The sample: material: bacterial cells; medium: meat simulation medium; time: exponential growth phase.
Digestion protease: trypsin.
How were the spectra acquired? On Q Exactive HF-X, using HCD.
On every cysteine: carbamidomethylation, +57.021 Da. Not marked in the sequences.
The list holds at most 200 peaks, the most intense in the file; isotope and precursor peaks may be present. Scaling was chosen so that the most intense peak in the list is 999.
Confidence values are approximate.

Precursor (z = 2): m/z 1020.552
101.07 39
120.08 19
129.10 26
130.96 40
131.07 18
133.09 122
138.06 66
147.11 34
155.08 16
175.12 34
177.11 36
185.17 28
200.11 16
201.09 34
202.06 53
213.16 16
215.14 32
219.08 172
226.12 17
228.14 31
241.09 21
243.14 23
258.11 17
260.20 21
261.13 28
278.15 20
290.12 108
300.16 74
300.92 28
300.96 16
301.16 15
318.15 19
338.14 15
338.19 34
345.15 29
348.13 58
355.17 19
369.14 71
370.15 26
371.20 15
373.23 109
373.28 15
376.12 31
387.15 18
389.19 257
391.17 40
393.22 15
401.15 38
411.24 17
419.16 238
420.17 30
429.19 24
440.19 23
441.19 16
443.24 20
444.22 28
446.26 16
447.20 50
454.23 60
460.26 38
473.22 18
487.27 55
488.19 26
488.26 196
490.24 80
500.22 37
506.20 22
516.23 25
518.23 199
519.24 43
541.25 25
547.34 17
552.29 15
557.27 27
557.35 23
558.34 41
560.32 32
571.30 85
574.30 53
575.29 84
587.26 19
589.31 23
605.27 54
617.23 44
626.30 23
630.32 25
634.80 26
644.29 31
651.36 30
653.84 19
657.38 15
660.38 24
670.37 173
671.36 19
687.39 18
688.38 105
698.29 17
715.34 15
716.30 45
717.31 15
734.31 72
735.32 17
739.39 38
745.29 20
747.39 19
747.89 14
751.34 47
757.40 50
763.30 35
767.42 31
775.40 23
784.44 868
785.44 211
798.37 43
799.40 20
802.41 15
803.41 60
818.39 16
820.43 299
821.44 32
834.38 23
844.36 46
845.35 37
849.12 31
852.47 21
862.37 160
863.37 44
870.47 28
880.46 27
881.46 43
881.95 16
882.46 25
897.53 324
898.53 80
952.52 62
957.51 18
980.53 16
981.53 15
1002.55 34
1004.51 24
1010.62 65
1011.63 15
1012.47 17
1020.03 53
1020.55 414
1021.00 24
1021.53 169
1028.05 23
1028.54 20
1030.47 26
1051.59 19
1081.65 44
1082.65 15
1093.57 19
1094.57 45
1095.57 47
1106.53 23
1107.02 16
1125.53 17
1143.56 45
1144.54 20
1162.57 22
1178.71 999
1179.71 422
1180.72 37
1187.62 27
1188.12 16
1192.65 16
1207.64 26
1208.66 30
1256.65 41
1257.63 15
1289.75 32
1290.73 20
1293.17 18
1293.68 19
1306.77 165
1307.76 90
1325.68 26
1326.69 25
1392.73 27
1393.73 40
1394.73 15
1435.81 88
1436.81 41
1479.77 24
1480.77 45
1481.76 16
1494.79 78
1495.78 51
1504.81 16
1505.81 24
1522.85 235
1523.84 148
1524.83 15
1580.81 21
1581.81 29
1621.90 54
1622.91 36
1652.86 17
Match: AM(ox)AEVSEQPAIIPLSNPTR
Estimated probability: 0.90
PTMs: oxidation on M2 | Formula: C87H146N24O30S | Intensity explained: 57% | Cleavages seen: 16 of 18 | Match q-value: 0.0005 | Precursor neutral mass: 2039.089 Da
Peak annotations: 175.12 y1, 373.23 y3, 487.27 y4, 574.30 y5, 687.39 y6, 784.44 y7, 897.53 y8, 1010.62 y9, 1081.65 y10, 1178.71 y11, 1306.77 y12, 1435.81 y13, 1522.85 y14, 1621.90 y15, 219.08 b2, 290.12 b3, 419.16 b4, 518.23 b5, 605.27 b6, 734.31 b7, 862.37 b8, 1030.47 b10, 1143.56 b11, 1256.65 b12, 557.27 y5-NH3, 670.37 y6-NH3, 767.42 y7-NH3, 1289.75 y12-NH3, 1504.81 y14-H2O, 1505.81 y14-NH3, 155.08 b2-CH4SO, 226.12 b3-CH4SO, 355.17 b4-CH4SO, 401.15 b4-H2O, 454.23 b5-CH4SO, 500.22 b5-H2O, 587.26 b6-H2O, 716.30 b7-H2O, 798.37 b8-CH4SO, 844.36 b8-H2O, 1012.47 b10-H2O, 1125.53 b11-H2O, 1192.65 b12-CH4SO, 391.17 a4, 490.24 a5, 834.38 a8, 201.09 AE internal, 258.11 EQ internal, 300.16 AEV internal, 345.15 SEQ internal, 348.13 M(ox)AE internal, 444.22 VSEQ internal, 447.20 M(ox)AEV internal, 101.07 imm Q, 420.17 b4 iso1, 519.24 b5 iso1, 717.31 b7-H2O iso1, 735.32 b7 iso1, 785.44 y7 iso1, 863.37 b8 iso1, 898.53 y8 iso1, 1011.63 y9 iso1, 1082.65 y10 iso1, 1179.71 y11 iso1, 1180.72 y11 iso2, 1307.76 y12 iso1, 1436.81 y13 iso1, 1523.84 y14 iso1, 1524.83 y14 iso2, 1622.91 y15 iso1